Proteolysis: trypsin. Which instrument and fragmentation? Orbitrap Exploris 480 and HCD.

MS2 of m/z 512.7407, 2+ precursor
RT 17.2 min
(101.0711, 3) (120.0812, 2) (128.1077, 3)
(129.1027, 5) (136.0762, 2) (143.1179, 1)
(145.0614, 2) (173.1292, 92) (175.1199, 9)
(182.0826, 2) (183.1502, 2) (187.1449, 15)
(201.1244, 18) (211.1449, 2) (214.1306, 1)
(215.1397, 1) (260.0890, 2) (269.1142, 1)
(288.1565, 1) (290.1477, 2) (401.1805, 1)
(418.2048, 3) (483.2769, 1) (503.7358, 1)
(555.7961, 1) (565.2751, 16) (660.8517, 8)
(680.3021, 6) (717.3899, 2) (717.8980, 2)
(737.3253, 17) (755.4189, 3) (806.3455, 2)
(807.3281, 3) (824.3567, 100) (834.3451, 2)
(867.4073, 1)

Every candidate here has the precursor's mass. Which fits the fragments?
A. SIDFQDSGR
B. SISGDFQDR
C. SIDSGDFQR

B

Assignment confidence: secure
Fragment ions: 824.3567 (y7), 173.1292 (a2), 201.1244 (b2), 737.3253 (y6), 565.2751 (y4), 175.1199 (y1), 680.3021 (y5), 807.3281 (y7-17), 418.2048 (y3), 101.0711 (Q immonium), 260.0890 (internal SGD), 806.3455 (y7-18), 120.0812 (F immonium), 145.0614 (internal SG), 290.1477 (y2), 288.1565 (b3), 401.1805 (y3-17), 503.7358 (precursor-18(2+))